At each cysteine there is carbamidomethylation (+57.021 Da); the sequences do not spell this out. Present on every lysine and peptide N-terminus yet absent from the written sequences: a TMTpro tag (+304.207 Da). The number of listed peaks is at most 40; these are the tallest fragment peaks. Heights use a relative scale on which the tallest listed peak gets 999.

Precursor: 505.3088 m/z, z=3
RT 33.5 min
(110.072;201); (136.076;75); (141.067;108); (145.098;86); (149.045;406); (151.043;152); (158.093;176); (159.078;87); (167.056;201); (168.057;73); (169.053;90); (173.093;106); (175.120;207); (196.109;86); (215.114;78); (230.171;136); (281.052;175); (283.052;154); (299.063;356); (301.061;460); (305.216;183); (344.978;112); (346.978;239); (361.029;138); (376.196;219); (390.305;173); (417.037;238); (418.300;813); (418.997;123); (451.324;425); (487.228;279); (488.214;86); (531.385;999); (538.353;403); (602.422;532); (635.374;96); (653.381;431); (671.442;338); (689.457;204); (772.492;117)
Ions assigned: y1 = 451.324, y2 = 538.353, y3 = 653.381, b1 = 418.300, b2 = 531.385, b3 = 602.422, b4 = 689.457, y3-H2O = 635.374, b4-H2O = 671.442, b5-H2O = 772.492, a1 = 390.305, internal-AS-H2O = 141.067, internal-TA-CO = 145.098, internal-AS = 159.078, internal-TA = 173.093, whole tag = 305.216
Best candidate: ILASTADSK (confidence 99%)
Formula: C54[13C]14H118N12[15N]4O21
Calculated mass: 1512.9009 Da
Explained intensity: 53%
Source protein: Rho guanine nucleotide exchange factor 12 (Arhgef12, Q8R4H2)
Location: 1065-1073
Order not fixed by the main ion series: T5-A6

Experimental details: Sampled organism(s): Mus musculus. Conditions of this sample: material: medial prefrontal cortex. The protease here was trypsin. Instrument = Orbitrap Fusion Lumos.